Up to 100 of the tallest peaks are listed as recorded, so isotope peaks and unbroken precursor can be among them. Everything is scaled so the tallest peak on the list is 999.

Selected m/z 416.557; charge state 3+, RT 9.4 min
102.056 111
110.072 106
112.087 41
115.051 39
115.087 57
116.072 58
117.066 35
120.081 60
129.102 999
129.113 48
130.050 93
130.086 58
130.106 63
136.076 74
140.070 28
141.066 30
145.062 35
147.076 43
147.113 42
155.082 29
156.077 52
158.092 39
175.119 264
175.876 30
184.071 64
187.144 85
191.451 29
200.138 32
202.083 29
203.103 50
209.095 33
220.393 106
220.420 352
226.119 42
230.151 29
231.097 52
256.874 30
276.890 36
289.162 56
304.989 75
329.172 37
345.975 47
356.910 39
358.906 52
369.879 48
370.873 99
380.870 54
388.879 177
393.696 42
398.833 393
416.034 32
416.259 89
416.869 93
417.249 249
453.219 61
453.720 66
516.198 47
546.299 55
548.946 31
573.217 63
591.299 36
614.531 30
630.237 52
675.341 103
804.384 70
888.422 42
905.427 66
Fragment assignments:
175.119: y1 +R
289.162: y2 +N
546.299: y4 +EK
675.341: y5 +E
804.384: y6 +E
905.427: y7 +T
453.219: y7^2
230.151: b2 +TK
158.092: y1-NH3
329.172: y5-H2O^2
102.056: immonium E
112.087: immonium R-NH3
129.113: immonium R
453.720: y7^2 isotope
Shortlist:
1. TKLTEEEKNR 0.95
Modifications: none | Elemental formula: C51H90N16O20 | Monoisotopic mass: 1246.6517 Da | Matched intensity: 18% | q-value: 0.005 | Species: Bos taurus | Neutral mass: 1246.649 Da | Stretches of unproven order: T1-K2, E7-K8

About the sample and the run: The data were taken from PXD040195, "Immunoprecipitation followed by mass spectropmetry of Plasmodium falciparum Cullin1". The sample derives from Plasmodium falciparum 3D7. Conditions of this sample: material: parasite lysate (asexual erythrocytic stages); genotype: PfCullin-1 GFP knock-in; treatment: GFP-Trap immunoprecipitation; time: asynchronous culture; medium: RPMI 1640-albumax with human erythrocytes; extract: GFP-Trap eluate, in-gel tryptic digest. The sample was digested using trypsin. Recorded with HCD fragmentation (instrument: Q Exactive HF).